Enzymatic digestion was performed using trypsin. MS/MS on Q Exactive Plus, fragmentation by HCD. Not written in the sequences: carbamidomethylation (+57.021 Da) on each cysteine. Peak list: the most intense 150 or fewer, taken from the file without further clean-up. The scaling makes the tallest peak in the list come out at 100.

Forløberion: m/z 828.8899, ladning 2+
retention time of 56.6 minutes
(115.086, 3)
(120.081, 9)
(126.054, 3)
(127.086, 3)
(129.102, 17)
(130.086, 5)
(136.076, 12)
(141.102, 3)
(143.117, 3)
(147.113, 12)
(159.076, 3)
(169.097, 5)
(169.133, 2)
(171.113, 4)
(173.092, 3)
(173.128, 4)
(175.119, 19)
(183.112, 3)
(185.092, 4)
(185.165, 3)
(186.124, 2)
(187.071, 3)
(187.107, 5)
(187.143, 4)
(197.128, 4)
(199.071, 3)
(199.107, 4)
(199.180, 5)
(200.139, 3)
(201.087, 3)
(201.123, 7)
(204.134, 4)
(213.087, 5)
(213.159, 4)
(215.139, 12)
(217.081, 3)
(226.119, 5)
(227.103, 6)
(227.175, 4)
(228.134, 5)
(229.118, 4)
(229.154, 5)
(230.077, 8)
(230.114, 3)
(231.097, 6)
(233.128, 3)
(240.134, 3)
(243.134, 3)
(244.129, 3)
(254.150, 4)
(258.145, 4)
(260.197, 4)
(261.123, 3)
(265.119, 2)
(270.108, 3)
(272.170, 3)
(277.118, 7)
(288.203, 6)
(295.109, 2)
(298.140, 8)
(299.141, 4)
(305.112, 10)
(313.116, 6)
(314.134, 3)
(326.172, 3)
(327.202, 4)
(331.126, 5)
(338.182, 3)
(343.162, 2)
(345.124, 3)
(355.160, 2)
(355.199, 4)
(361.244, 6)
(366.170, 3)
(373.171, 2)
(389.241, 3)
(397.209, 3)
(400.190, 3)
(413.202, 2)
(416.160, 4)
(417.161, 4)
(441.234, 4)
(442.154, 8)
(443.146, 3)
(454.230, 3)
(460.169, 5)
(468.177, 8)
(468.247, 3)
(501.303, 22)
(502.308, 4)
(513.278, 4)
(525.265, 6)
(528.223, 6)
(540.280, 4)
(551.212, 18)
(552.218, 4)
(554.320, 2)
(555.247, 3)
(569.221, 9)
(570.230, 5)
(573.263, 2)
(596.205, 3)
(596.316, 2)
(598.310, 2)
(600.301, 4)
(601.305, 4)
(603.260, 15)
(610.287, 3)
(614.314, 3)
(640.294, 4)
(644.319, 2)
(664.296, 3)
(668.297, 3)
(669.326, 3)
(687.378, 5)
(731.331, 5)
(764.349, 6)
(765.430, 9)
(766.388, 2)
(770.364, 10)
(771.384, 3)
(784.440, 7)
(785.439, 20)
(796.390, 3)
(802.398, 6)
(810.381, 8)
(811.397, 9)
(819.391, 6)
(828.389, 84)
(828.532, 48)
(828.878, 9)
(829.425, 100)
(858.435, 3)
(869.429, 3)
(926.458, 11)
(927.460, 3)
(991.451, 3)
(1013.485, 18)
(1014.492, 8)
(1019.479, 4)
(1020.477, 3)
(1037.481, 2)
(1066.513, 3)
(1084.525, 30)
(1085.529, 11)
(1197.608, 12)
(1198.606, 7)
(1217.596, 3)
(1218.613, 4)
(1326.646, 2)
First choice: NN[Deamidated]TQ[Deamidated]IASGVTETTYR (50%) / N[Deamidated]NTQ[Deamidated]IASGVTETTYR (50%)
Localization is not certain.
Peak assignments for the first candidate:
mz,ion
136.076,immonium Y
175.119,y1
226.119,int(SGV-H2O)
230.077,b2
240.134,int(GVT-H2O)
244.129,int(SGV)
258.145,int(GVT)
313.116,b3-H2O
331.126,b3
338.182,y2
442.154,b4-H2O
443.146,b4-NH3
460.169,b4
540.280,y4
555.247,b5-H2O
669.326,y5
731.331,b7
770.364,y6
869.429,y7
926.458,y8
927.460,y8 13C
1013.485,y9
1014.492,y9 13C
1066.513,y10-H2O
1084.525,y10
1085.529,y10 13C
1197.608,y11
1198.606,y11 13C
1326.646,y12